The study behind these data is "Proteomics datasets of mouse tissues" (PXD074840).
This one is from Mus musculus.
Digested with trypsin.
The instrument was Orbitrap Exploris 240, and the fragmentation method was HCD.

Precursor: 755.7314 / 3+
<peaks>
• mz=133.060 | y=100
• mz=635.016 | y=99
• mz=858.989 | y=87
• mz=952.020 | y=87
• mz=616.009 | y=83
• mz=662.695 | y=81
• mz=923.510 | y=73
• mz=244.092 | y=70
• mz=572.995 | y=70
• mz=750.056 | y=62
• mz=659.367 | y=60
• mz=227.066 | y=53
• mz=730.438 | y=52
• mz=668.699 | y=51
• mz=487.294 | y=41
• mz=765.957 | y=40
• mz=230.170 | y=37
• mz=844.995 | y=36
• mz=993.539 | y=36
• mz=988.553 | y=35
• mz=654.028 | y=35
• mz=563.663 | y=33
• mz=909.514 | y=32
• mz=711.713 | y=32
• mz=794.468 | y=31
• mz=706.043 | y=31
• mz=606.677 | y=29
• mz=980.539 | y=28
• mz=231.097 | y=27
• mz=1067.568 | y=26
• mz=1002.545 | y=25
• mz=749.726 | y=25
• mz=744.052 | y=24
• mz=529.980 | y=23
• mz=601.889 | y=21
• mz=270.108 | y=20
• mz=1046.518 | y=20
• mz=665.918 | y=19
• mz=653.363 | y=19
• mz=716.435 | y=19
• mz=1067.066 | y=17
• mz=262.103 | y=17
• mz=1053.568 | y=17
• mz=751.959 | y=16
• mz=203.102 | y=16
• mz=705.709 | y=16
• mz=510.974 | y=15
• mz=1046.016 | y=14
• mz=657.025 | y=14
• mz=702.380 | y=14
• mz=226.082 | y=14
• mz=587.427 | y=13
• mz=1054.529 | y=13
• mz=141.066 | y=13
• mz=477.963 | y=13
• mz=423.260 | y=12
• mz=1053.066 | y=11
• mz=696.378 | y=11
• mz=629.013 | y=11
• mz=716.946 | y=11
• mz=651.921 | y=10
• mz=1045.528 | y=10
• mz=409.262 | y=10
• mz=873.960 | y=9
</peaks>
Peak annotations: 133.060 is y1+, 230.170 is whole tag, 244.092 is y2-H2O+, 262.103 is y2+, 423.260 is b3++, 587.427 is b1+, 601.889 is b4++, 665.918 is b5++, 730.438 is b6++, 749.726 is p-H2O+++, 750.056 is p-NH3+++, 765.957 is b7++, 794.468 is b8++, 858.989 is b9++, 923.510 is b10++, 952.020 is b11++, 993.539 is b12-H2O++, 1002.545 is b12++, 1067.066 is b13++, 1067.568 is b13++ M+1
Top candidate: [TMT6plex]-K[TMT6plex]EEK[TMT6plex]QEAGEEGTEN (prob. 99%)
Mods: a TMT 6/10/11-plex tag on the N-terminus, a TMT 6/10/11-plex tag on K1 and a TMT 6/10/11-plex tag on K4
Monoisotopic mass: 2264.1741 Da
Bond coverage: 12 of 13
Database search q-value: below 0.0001
From protein: Isoform 2 of High mobility group nucleosome-binding domain-containing protein 3 (Hmgn3, Q9DCB1-2)
Protein positions: 64-77
Protein's organism: Mus musculus
Observed mass: 2264.172 Da